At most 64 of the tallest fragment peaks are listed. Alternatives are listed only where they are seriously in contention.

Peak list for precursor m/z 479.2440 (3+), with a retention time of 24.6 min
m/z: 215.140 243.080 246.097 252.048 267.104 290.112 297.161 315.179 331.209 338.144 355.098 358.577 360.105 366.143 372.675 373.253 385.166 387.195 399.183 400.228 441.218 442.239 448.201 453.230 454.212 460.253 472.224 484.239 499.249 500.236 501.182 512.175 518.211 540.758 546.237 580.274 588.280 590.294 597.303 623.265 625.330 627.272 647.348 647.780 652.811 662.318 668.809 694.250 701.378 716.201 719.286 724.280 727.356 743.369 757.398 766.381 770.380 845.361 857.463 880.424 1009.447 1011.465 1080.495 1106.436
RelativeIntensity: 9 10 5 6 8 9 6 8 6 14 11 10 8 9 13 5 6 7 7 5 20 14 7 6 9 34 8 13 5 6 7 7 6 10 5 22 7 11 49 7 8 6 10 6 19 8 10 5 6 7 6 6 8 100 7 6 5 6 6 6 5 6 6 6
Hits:
- IEIAEHPADEVGR (prob. 99%)
Mods: none
Elemental formula: C61H98N18O22
Mass error: -0.1 ppm
Intensity explained: 39%
Backbone bonds with an ion: 6 of 12
Organism: Caulobacter vibrioides
Residues whose order the peaks leave open: I1-E2, A4-E5, P7-D9, V11-R13
What each peak is: 743.37 is y7, 597.30 is y11^2+, 460.25 is y4, 652.81 is y12-H2O^2+, 442.24 is y4-H2O, 338.14 is int. AEH, 540.76 is y10^2+, 215.14 is a2, 1080.50 is y10, 880.42 is y8, 331.21 is y3

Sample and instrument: The sample comes from Caulobacter vibrioides NA1000. Conditions of this sample: strain: NA1000; material: whole cells. The digestion used trypsin. Instrument = timsTOF Pro.